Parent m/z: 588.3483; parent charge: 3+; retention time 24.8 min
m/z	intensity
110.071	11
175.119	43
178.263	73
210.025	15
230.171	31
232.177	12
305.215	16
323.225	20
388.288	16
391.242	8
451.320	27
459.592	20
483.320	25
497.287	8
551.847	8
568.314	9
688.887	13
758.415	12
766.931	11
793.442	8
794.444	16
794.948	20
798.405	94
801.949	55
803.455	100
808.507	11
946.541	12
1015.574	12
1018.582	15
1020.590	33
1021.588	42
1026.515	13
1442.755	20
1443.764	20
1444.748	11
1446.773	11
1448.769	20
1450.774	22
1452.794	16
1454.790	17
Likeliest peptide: (tmtpro)-K(tmtpro)LDHC(cam)NIVR
Reliability: confident, 99%
Chemical formula: C64[13C]14H133N19[15N]4O20S | Calculated monoisotopic mass: 1762.0169 Da | Mass error: +3.5 ppm | Matched intensity: 24%
Ion assignments:
110.071	11	H immonium
175.119	43	y1
178.263	73	none
210.025	15	none
230.171	31	none
232.177	12	none
305.215	16	intact tag
323.225	20	none
388.288	16	none
391.242	8	none
451.320	27	none
459.592	20	none
483.320	25	b3++
497.287	8	none
551.847	8	b4++
568.314	9	none
688.887	13	b6++
758.415	12	none
766.931	11	none
793.442	8	none
794.444	16	none
794.948	20	none
798.405	94	y6
801.949	55	none
803.455	100	none
808.507	11	none
946.541	12	none
1015.574	12	none
1018.582	15	none
1020.590	33	none
1021.588	42	none
1026.515	13	y8
1442.755	20	none
1443.764	20	none
1444.748	11	none
1446.773	11	none
1448.769	20	none
1450.774	22	none
1452.794	16	none
1454.790	17	none

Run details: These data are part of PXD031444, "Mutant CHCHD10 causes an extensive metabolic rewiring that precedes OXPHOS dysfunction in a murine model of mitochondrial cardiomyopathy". The sample was taken from Mus musculus. Conditions of this sample: material: heart. Protein digestion was performed with trypsin. Fragmentation by HCD; spectra measured on Orbitrap Fusion Lumos.